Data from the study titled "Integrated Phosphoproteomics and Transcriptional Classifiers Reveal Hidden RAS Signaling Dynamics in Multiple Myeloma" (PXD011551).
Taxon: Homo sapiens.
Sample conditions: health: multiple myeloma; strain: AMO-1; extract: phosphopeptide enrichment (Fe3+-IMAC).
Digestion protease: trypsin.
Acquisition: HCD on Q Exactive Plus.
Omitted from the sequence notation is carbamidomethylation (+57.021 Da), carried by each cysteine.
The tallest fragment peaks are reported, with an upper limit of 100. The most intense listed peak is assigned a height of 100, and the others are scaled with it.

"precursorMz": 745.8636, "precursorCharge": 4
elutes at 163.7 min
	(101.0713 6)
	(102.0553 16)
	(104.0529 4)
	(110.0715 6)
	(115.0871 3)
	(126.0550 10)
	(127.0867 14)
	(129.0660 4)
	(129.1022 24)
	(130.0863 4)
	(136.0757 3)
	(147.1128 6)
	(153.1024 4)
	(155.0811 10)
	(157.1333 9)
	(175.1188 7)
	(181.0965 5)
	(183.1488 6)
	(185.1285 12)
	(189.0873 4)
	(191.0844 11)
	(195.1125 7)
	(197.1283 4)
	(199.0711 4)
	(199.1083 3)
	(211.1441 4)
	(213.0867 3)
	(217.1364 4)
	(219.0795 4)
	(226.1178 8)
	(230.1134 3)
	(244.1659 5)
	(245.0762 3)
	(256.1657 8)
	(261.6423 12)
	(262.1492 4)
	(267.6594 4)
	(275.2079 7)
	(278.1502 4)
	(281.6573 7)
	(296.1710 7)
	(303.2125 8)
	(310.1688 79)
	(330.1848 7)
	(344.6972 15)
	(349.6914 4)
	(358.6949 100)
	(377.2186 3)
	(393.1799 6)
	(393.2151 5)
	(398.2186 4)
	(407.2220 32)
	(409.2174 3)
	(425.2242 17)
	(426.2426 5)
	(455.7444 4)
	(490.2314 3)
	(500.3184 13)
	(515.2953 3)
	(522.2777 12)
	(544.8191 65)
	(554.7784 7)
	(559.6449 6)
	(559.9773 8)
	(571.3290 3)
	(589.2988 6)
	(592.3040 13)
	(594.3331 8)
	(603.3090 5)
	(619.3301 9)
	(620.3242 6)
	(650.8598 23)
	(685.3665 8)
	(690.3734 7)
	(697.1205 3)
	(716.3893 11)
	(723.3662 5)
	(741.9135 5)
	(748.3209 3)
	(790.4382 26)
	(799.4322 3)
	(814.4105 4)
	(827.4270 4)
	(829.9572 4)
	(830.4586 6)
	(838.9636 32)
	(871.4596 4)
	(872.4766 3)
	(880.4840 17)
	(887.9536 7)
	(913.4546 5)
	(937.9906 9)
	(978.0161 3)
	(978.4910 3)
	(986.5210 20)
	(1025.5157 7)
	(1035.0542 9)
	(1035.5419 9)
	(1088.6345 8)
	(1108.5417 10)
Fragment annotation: 175.1188 (y1 +R) | 426.2426 (y4 +PGP) | 594.3331 (y6 +PA) | 1088.6345 (y11) | 544.8191 (y11^2) | 650.8598 (y13^2 +PD) | 887.9536 (y17^2) | 592.3040 (y17^3) | 155.0811 (b2 +GP) | 425.2242 (b5 +GGR) | 522.2777 (b6 +P) | 261.6423 (b6^2) | 619.3301 (b7 +P) | 310.1688 (b7^2) | 716.3893 (b8 +P) | 358.6949 (b8^2) | 407.2220 (b9^2 +P) | 455.7444 (b10^2 +P) | 1025.5157 (b11 +D) | 409.2174 (y4-NH3) | 685.3665 (y14-H3PO4^2) | 741.9135 (y15-H3PO4^2) | 790.4382 (y16-H3PO4^2) | 838.9636 (y17-H3PO4^2) | 349.6914 (b8-H2O^2) | 398.2186 (b9-H2O^2) | 1108.5417 (b12-H3PO4) | 554.7784 (b12-H3PO4^2) | 603.3090 (b13-H3PO4^2) | 127.0867 (a2) | 183.1488 (int PL-CO) | 195.1125 (int PP) | 211.1441 (int PL) | 213.0867 (int PD) | 226.1178 (int GPA)
Interpretation: GPGGRPPPPPDT(+79.97)PPLS(+79.97)PDGPARLPAPGPR (confidence 99%)
Theoretical neutral mass: 2979.4158 Da
Source protein: Krueppel-like factor 2 (KLF2, Q9Y5W3)